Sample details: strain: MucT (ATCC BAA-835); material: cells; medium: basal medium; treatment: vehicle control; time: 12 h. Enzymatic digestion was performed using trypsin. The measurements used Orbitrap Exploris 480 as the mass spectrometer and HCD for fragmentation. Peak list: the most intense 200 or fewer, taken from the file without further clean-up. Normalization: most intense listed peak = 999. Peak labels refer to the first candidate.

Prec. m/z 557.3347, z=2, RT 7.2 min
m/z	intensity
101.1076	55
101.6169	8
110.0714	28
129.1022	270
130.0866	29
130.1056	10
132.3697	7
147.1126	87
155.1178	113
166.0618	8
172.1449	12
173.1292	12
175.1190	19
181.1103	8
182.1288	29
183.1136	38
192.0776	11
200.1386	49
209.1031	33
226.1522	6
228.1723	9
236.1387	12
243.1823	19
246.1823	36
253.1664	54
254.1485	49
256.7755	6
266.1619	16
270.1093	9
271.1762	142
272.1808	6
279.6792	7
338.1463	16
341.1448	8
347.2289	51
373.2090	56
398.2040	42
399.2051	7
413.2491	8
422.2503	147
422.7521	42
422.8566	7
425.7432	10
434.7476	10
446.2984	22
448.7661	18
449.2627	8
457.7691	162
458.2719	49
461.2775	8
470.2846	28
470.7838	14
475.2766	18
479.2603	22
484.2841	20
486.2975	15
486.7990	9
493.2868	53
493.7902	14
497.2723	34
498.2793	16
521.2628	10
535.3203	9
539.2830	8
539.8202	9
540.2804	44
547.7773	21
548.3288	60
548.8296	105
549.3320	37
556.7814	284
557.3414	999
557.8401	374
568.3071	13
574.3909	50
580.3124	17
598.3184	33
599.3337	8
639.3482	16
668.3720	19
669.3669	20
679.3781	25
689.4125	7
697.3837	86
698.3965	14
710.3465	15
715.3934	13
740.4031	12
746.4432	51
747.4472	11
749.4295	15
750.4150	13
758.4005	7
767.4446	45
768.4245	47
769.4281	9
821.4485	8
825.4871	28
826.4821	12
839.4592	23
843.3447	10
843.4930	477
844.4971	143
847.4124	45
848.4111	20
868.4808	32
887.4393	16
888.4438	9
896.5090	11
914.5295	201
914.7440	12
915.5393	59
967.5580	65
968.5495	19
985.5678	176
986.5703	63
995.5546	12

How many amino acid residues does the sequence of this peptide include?
It has 11 residues.

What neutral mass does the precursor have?
M = (m/z − 1.00728) × 2 = 1112.655 Da.

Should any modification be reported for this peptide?
No.

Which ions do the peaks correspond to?
y8+: 843.4930
y1-H2O+: 129.1022
y9+: 914.5295
y10+: 985.5678
y9++: 457.7691
y8++: 422.2503
y8+ iso1: 844.4971
b3+: 271.1762
y1+: 147.1126
b10+: 967.5580
y10+ iso1: 986.5703
precursor-H2O++: 548.3288
y9+ iso1: 915.5393
a1+: 101.1076
b3-H2O+: 253.1664
y10++: 493.2868
y7+: 746.4432
y3+: 347.2289
y5+: 574.3909
b3-NH3+: 254.1485
b2+: 200.1386
y9++ iso1: 458.2719
b8+: 767.4446
b6+: 540.2804
internal PGDK: 398.2040
y8++ iso1: 422.7521
b2-NH3+: 183.1136
y2+: 246.1823
internal PGDKV: 497.2723
internal PGDKVT: 598.3184
b9+: 868.4808
b2-H2O+: 182.1288
y1-NH3+: 130.0866
y8-H2O+: 825.4871
y4+: 446.2984
b10++: 484.2841
b7+: 668.3720
a3+: 243.1823
y10-NH3+: 968.5495
b10-H2O++: 475.2766
y9-H2O++: 448.7661
internal PGDKV iso1: 498.2793
b8-H2O+: 749.4295
y10++ iso1: 493.7902
b8-NH3+: 750.4150
a2+: 172.1449
y7+ iso1: 747.4472
b9++: 434.7476
b9-H2O++: 425.7432
y1-H2O+ iso1: 130.1056
y2-H2O+: 228.1723
internal PGD: 270.1093
y8-H2O++: 413.2491
internal APGD: 341.1448
y6+: 689.4125
internal PGDK iso1: 399.2051
b3+ iso1: 272.1808

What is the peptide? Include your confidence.
KAAPGDKVTVK (confidence 0.99)

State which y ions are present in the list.
y1, y2, y3, y4, y5, y6, y7, y8, y9 and y10.

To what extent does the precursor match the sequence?
From the calculated m/z, 557.3350, an error of -0.5 ppm follows.

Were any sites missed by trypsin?
2 left uncut: after K1 and K7.

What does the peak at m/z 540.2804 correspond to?
Assignment for m/z 540.2804: b6+, i.e. the first 6 residues (KAAPGD), charge 1+.